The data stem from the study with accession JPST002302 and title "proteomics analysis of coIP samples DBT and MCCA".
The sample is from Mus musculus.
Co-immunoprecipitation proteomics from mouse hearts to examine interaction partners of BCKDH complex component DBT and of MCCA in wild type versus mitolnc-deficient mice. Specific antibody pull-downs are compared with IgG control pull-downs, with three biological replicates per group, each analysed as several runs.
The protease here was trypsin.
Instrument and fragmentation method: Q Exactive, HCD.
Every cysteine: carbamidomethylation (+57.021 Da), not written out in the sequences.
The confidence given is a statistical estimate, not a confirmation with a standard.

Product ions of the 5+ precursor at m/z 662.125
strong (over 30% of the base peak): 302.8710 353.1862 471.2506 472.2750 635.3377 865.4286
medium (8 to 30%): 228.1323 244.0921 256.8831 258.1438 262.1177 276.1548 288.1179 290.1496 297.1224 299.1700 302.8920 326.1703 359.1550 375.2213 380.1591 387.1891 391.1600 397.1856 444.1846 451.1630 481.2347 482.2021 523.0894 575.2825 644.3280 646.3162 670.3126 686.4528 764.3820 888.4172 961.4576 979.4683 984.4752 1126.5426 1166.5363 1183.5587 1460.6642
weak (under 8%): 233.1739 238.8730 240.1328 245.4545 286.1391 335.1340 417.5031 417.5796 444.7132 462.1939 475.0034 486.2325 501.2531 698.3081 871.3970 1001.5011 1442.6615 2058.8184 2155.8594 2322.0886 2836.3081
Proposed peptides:
  AFAGDIANQLATDAVQIFGGYGFNTEYPVEK, probability 99%
Intensity explained: 63%; Cleavages seen: 16 of 30; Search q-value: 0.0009; Observed mass: 3305.589 Da
Matched peaks: [(276.1548, "y2"), (375.2213, "y3"), (472.2750, "y4"), (635.3377, "y5"), (764.3820, "y6"), (865.4286, "y7"), (979.4683, "y8"), (1126.5426, "y9"), (1183.5587, "y10"), (1460.6642, "y13"), (290.1496, "b3"), (462.1939, "b5"), (575.2825, "b6"), (646.3162, "b7"), (888.4172, "b9"), (1001.5011, "b10"), (258.1438, "y2-H2O"), (961.4576, "y8-H2O"), (481.2347, "y8-H2O^2"), (1166.5363, "y10-NH3"), (1442.6615, "y13-H2O"), (444.1846, "b5-H2O"), (871.3970, "b9-NH3"), (984.4752, "b10-NH3"), (228.1323, "internal-VQ"), (244.0921, "internal-AGD"), (262.1177, "internal-FN"), (286.1391, "internal-GDI"), (288.1179, "internal-ATD"), (299.1700, "internal-IAN"), (326.1703, "internal-PVE"), (335.1340, "internal-GGYG"), (359.1550, "internal-ATDA"), (387.1891, "internal-TDAV"), (391.1600, "internal-FAGD"), (482.2021, "internal-YGFN")]